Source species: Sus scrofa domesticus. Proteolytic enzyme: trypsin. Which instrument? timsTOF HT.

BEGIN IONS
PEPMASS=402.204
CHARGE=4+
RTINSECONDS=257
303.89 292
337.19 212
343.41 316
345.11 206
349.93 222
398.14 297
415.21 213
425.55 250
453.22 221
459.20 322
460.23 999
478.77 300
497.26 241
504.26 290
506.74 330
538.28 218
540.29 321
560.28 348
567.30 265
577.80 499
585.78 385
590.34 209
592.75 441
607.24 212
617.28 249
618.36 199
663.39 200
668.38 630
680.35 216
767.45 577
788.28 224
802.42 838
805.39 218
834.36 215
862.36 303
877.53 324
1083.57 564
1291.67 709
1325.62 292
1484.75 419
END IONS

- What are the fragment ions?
  b12³⁺ 425.55 | y13³⁺ 460.23 | y9-NH3²⁺ 497.26 | y5 540.29 | b11-H2O²⁺ 560.28 | y11²⁺ 577.80 | y6 668.38 | y7 767.45 | y12 1291.67

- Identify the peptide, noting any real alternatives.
  * NLSHGSDQVKAHGQK (prob. 0.99)

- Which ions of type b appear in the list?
  b12.

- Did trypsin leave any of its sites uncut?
  Total missed: 1 (after K10).